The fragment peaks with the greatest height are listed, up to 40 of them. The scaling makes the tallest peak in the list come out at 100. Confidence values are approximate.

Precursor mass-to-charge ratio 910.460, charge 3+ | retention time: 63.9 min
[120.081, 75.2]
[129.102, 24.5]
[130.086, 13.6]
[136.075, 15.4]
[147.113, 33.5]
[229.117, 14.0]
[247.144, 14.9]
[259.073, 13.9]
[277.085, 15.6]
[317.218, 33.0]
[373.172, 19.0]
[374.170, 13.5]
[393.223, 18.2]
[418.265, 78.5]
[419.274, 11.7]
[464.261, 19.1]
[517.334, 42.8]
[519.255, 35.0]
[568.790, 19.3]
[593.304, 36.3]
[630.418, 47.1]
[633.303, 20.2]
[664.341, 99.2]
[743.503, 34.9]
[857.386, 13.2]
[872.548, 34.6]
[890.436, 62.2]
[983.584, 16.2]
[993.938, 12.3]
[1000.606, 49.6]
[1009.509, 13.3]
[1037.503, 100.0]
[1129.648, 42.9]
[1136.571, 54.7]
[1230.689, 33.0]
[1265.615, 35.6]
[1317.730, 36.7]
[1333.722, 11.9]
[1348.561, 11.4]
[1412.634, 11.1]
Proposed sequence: AAIHAEAPEFVEM[Oxidation]STEQEILVTGIK, 0.99
Modifications: oxidation on M13; Molecular formula: C120H193N29O41S; Monoisotopic mass: 2728.3629 Da; Intensity explained: 91%
Ion assignments: immonium F at 120.08, y1-H2O at 129.10, y1-NH3 at 130.09, y1 at 147.11, internal VE at 229.12, internal FV at 247.14, internal EM[Oxidation]-H2O at 259.07, internal EM[Oxidation] at 277.09, y3 at 317.22, internal PEF at 374.17, b4 at 393.22, y4 at 418.27, b5 at 464.26, y5 at 517.33, b10++ at 519.26, b11++ at 568.79, b6 at 593.30, y6 at 630.42, b7 at 664.34, y7 at 743.50, y8 at 872.55, b9 at 890.44, y9-NH3 at 983.58, b18++ at 993.94, y9 at 1000.61, a10 at 1009.51, b10 at 1037.50, y10 at 1129.65, b11 at 1136.57, y11 at 1230.69, b12 at 1265.62, y12 at 1317.73

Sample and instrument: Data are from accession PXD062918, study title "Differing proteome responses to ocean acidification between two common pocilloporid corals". Sample from Stylophora pistillata. Experimental condition: material: whole body tissue; treatment: seawater pCO2 ~940 ppm; time: 62 days; medium: seawater at 28 C; method: Q Exactive HF, label-free. The digest was prepared with trypsin. These are HCD spectra.